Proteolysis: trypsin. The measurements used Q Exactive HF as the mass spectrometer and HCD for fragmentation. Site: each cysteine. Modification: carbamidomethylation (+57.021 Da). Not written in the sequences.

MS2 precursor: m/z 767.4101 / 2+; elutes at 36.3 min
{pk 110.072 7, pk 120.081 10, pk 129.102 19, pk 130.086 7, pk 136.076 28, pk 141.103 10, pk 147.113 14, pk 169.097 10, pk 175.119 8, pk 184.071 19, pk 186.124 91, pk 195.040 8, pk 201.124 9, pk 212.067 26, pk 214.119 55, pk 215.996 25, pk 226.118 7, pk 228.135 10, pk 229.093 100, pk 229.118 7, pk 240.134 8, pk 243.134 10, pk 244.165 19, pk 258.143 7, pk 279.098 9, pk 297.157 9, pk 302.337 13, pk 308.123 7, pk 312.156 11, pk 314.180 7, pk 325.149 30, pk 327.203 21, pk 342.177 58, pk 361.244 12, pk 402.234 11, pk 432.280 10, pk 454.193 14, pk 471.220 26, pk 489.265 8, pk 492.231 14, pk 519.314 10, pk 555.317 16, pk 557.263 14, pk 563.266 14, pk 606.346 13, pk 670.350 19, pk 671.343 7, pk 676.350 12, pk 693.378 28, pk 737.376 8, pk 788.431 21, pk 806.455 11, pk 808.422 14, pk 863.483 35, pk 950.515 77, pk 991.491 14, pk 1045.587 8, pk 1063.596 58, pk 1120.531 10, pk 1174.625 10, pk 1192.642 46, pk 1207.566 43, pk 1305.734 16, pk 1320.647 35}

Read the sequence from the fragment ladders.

The 2+ precursor ion, m/z 767.4101, has neutral mass 1532.806 Da.

The y ions, taken from the C-terminus, build up from water plus a proton (19.018):
y1 147.113: +128.095 = K
y3 361.244: +214.131 = a gap (could be L/I + T, in either order)
y4 432.280: +71.036 = A
y5 519.314: +87.034 = S
y6 606.346: +87.032 = S
y7 693.378: +87.032 = S
y8 806.455: +113.077 = L/I
y9 863.483: +57.028 = G
y10 950.515: +87.032 = S
y11 1063.596: +113.081 = L/I
y12 1192.642: +129.046 = E
y13 1305.734: +113.092 = L/I
From the last y ion up to MH+: 228.08 = a gap (could be M + P, or N + N, in either order)

b series from the N-terminal end, starting value H+ (1.007):
b2 229.093: +228.086 = a gap (could be M + P, or N + N, in either order)
b3 342.177: +113.084 = L/I
b4 471.220: +129.043 = E

Sequence with mass gaps: [gap 228.086]LELSGLSSSA[gap 214.131]K. Each L may be isoleucine.

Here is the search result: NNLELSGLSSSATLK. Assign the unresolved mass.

NN accounts for the 228.086 gap (calc. 228.086).
TL accounts for the 214.131 gap (calc. 214.132).
Whole peptide: calculated 1532.805 Da, measured 1532.806.

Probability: 99%
Assignments:
* 147.113 = y1+
* 361.244 = y3+
* 432.280 = y4+
* 519.314 = y5+
* 606.346 = y6+
* 693.378 = y7+
* 806.455 = y8+
* 863.483 = y9+
* 950.515 = y10+
* 1063.596 = y11+
* 1192.642 = y12+
* 1305.734 = y13+
* 229.093 = b2+
* 342.177 = b3+
* 471.220 = b4+
* 129.102 = y1-H2O+
* 130.086 = y1-NH3+
* 676.350 = y7-NH3+
* 1045.587 = y11-H2O+
* 1174.625 = y12-H2O+
* 212.067 = b2-NH3+
* 325.149 = b3-NH3+
* 454.193 = b4-NH3+
* 314.180 = a3+
* 201.124 = internal LS
* 228.135 = internal NL
* 240.134 = internal LSG-H2O
* 243.134 = internal LE
* 258.143 = internal LSG
Looks chimeric with: NVLSESDILASEEK, charge 2, m/z 767.38; its peaks: b2+ 214.119, b3+ 327.203, y4+ 492.231, y5+ 563.266, y9+ 991.491, y10+ 1120.531, y11+ 1207.566, y12+ 1320.647